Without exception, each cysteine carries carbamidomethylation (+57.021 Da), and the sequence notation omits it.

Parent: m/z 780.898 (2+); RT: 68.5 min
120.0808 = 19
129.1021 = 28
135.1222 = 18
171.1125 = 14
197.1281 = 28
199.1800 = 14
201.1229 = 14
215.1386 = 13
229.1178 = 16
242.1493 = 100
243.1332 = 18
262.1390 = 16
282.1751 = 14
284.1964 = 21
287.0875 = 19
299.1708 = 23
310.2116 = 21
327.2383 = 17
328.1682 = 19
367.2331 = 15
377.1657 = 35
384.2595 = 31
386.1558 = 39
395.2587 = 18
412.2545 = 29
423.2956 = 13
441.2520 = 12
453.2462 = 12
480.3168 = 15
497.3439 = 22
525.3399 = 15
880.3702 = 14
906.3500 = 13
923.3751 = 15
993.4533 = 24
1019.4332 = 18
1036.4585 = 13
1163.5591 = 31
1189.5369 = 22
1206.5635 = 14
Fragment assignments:
262.1390 → y2 +DK
377.1657 → y3 +D
923.3751 → y7
1036.4585 → y8 +L
1206.5635 → y10 +GL
242.1493 → b3 +AGL
412.2545 → b5 +LG
525.3399 → b6 +L
129.1021 → y1-H2O
906.3500 → y7-NH3
1019.4332 → y8-NH3
1189.5369 → y10-NH3
384.2595 → a5
497.3439 → a6
284.1964 → int. GLL
Best candidate: AGLLGLLEEMR[+0.9840]DDK, good
Theoretical neutral mass: 1559.7865 Da | Explained intensity: 46% | Backbone bonds with an ion: 7 of 13 | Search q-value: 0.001 | Precursor neutral mass: 1559.781 Da | Residues whose order the peaks leave open: A1-L3, E8-R11, D13-K14

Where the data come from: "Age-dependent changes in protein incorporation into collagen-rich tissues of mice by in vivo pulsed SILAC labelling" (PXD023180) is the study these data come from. The material is from Mus musculus. Experimental condition: treatment: pulsed SILAC heavy lysine diet. The proteins had been digested by trypsin. The spectra were recorded with HCD fragmentation.